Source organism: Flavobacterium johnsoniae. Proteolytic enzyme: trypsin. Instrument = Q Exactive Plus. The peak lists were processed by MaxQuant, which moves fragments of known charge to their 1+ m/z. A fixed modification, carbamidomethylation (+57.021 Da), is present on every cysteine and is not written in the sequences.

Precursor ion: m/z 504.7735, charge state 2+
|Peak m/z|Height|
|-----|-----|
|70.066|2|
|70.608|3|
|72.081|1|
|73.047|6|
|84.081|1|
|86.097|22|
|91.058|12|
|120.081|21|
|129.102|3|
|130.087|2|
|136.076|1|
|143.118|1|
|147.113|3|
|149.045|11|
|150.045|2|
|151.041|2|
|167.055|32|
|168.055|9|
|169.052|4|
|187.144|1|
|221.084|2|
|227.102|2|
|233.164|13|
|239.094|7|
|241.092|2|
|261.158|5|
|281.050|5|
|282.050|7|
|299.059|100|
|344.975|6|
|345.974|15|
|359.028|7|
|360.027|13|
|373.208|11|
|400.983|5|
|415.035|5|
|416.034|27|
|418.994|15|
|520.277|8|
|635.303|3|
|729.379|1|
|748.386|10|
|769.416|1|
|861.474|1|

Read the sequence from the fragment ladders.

The neutral mass is 1007.532 Da for the 2+ precursor at m/z 504.7735.

y series, reading in from the C-terminus, initial value water plus a proton (19.018):
y1 147.113: +128.095 = K
y3 373.208: +226.095 = tentatively E + P, order unknown
y4 520.277: +147.069 = F
y5 635.303: +115.026 = D
y6 748.386: +113.083 = L/I
y7 861.474: +113.088 = L/I
Remainder from the last y ion to MH+: 147.07 = F

Putting the steps together: FLLDF<226.095>K. This is not a full sequence. Each L may be isoleucine.

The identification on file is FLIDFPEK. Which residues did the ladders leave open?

Gap 226.095 -> PE (226.095)
Its calculated mass is 1007.533 Da, and the precursor gives 1007.532.

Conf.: 99%
Ion assignments: [(147.113, "y1"), (373.208, "y3"), (520.277, "y4"), (635.303, "y5"), (748.386, "y6"), (861.474, "y7"), (261.158, "b2"), (129.102, "y1-H2O"), (130.087, "y1-NH3"), (233.164, "a2"), (70.066, "imm. P"), (84.081, "imm. K-NH3"), (86.097, "imm. L/I"), (120.081, "imm. F")]